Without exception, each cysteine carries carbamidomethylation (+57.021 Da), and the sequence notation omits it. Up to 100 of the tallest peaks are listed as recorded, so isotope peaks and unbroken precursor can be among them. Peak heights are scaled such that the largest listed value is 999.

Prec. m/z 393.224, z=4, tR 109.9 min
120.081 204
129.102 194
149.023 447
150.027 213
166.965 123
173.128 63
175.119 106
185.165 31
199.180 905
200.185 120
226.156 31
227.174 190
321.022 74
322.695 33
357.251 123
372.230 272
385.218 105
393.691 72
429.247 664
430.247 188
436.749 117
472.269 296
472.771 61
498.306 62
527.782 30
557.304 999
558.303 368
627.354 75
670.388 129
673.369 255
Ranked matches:
* VRELEAEVAELRR, 99%
Modified residues: none
Elemental formula: C66H116N22O22
Monoisotopic mass: 1568.8635 Da
Share of listed intensity explained: 21%
Bonds covered: 7 of 12
Source protein: Sensory box protein (PP_2739, Q88JB0)
Residues: 132-144
Observed mass: 1568.867 Da
Order not shown by the fragments: V1-E3, A9-R12
Matched peaks:
y1	175.119
y5++	322.695
y6++	372.230
y7++	436.749
y8++	472.269
b3	385.218
b4	498.306
b5	627.354
y9-H2O++	527.782
b2-NH3++	120.081
y8++ isotope	472.771

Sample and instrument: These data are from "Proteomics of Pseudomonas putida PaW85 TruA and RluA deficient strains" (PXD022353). Species of origin: Pseudomonas putida KT2440. Recorded for this sample: strain: PaW85 (KT2440 isogenic); material: whole cells; genotype: truA deletion; medium: M9 glucose + casamino acids; time: mid-log phase. Digestion: trypsin. The measurements were made on LTQ Orbitrap XL.